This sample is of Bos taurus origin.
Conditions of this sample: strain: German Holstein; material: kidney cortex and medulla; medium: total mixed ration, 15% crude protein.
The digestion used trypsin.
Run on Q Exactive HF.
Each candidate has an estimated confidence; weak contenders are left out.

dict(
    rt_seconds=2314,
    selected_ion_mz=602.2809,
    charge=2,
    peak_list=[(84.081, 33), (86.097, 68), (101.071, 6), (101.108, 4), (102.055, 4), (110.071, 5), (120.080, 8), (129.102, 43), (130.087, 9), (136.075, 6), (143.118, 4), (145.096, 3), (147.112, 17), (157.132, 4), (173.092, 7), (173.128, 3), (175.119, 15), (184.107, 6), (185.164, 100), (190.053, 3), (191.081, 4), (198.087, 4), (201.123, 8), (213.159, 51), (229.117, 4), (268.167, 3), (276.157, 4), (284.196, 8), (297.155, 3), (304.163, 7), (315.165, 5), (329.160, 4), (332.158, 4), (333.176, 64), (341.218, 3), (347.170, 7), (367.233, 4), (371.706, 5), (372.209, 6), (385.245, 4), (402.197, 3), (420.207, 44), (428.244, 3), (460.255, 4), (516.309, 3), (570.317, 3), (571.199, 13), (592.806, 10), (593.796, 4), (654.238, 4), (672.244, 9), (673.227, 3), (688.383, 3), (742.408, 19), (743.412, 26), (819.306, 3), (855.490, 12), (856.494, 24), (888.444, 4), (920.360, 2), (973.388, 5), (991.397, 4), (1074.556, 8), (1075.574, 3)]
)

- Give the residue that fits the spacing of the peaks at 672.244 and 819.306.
  The distance between the peaks is 147.062, which fits the residue mass of phenylalanine (F), 147.068.

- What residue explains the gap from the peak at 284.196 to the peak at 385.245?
  The interval measures 101.049 and matches threonine (T), residue mass 101.048.

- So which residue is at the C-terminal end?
  That is lysine (K).

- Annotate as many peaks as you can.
  y1 +K at 147.11, y2 +E at 276.16, y3 +G at 333.18, y4 +S at 420.21, y5 +C(triox) at 571.20, y6 +T at 672.24, y7 +F at 819.31, y8 +T at 920.36, y9 +A at 991.40, b2 +VI at 213.16, b3 +A at 284.20, b4 +T at 385.25, y1-H2O at 129.10, y1-NH3 at 130.09, y3-H2O at 315.17, y4-H2O at 402.20, y6-H2O at 654.24, y9-H2O at 973.39, b4-H2O at 367.23, a2 at 185.16, internal-AT-CO at 145.10, internal-AT at 173.09, imm. K-NH3 at 84.08, imm. L/I at 86.10, imm. K at 101.11, imm. E at 102.06, imm. F at 120.08

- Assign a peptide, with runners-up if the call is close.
  VIATFTC(triox)SGEK
Confidence: 90%

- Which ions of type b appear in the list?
  b2, b3 and b4.

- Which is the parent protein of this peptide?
  4-trimethylaminobutyraldehyde dehydrogenase (ALDH9A1, Q2KJH9), residues 39 to 49.

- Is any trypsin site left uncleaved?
  It has none.